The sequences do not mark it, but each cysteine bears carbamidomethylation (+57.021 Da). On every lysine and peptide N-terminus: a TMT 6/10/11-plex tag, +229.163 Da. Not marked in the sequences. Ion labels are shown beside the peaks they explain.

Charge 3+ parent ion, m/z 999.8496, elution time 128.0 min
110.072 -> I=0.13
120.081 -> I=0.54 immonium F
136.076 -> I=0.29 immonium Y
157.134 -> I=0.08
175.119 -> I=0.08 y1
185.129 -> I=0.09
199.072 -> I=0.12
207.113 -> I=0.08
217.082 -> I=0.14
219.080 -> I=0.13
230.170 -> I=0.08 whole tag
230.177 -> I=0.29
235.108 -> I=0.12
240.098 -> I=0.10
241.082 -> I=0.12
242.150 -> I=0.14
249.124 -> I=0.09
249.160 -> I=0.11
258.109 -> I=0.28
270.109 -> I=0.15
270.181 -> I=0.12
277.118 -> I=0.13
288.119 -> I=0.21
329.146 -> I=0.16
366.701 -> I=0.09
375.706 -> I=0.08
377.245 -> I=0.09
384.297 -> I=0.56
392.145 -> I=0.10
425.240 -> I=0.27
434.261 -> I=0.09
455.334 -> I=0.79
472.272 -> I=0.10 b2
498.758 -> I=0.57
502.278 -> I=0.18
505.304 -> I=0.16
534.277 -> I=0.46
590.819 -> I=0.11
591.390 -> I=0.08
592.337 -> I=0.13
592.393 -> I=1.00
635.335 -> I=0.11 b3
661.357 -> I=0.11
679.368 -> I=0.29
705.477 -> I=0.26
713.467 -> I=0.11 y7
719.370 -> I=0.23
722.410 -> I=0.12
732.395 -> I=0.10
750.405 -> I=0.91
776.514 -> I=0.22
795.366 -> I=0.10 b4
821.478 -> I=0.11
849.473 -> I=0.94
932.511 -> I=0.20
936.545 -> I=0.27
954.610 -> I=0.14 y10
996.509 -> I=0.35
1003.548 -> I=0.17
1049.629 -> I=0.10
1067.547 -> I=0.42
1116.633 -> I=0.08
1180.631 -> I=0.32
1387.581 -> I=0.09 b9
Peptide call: NQYCTFNDDIQGTASVAVAGLLAALR (90%)
Modified residues: only the fixed ones | Elemental formula: C127[13C]4H210N35[15N]O42S | Theoretical neutral mass: 2996.5229 Da | Precursor error: +1.4 ppm | Intensity explained: 11% | Bonds covered: 7 of 25 | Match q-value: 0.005 | From protein: NADP-dependent malic enzyme (ME1, P48163) | Measured neutral mass: 2996.527 Da | Residues whose order the peaks leave open: N1-Q2, T5-D9, I10-V16, A17-A19, G20-L25

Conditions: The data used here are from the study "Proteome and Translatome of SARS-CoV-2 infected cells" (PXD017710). The sample was sourced from Homo sapiens. Sample details: run type: fraction series; material: cells; fraction: 7. Protein cleavage by trypsin. The instrument was Q Exactive HF, and the fragmentation method was HCD.